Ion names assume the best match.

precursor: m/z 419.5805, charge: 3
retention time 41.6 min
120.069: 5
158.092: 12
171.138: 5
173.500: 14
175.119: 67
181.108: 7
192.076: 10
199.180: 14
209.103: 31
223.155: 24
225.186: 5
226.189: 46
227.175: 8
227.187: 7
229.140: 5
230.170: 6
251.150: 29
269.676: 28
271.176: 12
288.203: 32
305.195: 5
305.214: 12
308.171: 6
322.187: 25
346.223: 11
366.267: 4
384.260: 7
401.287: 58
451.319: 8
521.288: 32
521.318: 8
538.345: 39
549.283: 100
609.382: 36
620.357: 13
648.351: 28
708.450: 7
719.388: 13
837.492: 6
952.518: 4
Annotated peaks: 549.283 -> b2, 175.119 -> y1, 538.345 -> y4, 609.382 -> y5, 521.288 -> a2, 251.150 -> int. LH, 648.351 -> b3, 269.676 -> y4 2+, 223.155 -> int. LH-CO, 199.180 -> int. LL-CO, 719.388 -> b4, 620.357 -> a3, 305.214 -> tag ion, 158.092 -> y1-NH3, 227.175 -> int. LL, 521.318 -> y4-NH3, 708.450 -> y6, 837.492 -> y7, 305.195 -> y5 2+
Matches:
1) [TMTpro]-DEVALLHR | 75%
2) [TMTpro]-DEVALHLR | 20%

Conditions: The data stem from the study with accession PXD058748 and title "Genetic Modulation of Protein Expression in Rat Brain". The sample analysed here came from Rattus norvegicus. Sample conditions: material: whole brain. Proteins were cut into peptides with trypsin. Mass spectrometer: Orbitrap Fusion. Fragmentation method: HCD.